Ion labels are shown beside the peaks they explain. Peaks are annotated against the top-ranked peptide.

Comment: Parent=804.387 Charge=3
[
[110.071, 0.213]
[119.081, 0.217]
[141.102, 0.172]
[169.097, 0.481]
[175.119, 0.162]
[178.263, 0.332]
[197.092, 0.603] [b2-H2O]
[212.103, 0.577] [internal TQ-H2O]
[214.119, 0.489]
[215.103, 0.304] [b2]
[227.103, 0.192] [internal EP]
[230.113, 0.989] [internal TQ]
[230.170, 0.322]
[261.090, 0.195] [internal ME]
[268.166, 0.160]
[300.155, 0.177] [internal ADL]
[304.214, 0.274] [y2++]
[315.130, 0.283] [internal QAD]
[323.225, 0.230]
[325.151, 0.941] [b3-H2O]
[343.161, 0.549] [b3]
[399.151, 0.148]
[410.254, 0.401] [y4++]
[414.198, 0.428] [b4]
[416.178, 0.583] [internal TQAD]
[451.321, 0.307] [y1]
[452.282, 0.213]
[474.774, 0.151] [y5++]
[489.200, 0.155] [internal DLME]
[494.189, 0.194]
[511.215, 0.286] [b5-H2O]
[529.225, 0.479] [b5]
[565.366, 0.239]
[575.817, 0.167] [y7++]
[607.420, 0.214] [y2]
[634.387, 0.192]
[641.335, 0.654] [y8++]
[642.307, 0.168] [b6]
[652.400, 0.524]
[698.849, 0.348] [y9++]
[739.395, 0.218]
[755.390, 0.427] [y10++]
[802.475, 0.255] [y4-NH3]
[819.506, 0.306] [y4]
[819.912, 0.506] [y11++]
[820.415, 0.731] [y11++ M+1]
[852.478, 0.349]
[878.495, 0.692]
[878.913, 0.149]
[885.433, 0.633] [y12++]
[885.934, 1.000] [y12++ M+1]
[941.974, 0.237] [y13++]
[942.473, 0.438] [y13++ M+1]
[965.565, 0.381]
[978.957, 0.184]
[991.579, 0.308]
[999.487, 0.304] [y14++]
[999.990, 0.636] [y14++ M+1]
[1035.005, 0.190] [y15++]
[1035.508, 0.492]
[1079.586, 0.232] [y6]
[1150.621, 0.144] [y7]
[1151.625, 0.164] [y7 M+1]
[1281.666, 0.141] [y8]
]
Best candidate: (ac)-ATQADLMELDMAMEPDRK(tmtpro)
Match confidence: 90%
Elemental formula: C94[13C]7H168N24[15N]2O35S3; Bonds covered: 15 of 17; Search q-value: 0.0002; Protein: Catenin beta-1 (Ctnnb1, Q02248); Location: 2-19; Order taken from the database: A1-T2, P15-D16

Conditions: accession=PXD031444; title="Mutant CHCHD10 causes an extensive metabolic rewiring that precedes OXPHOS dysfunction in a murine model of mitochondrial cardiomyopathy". Species of origin: Mus musculus. Conditions of this sample: material: heart. Proteins were proteolysed with trypsin. The mass spectrometer used was Orbitrap Fusion Lumos, with HCD as the fragmentation method.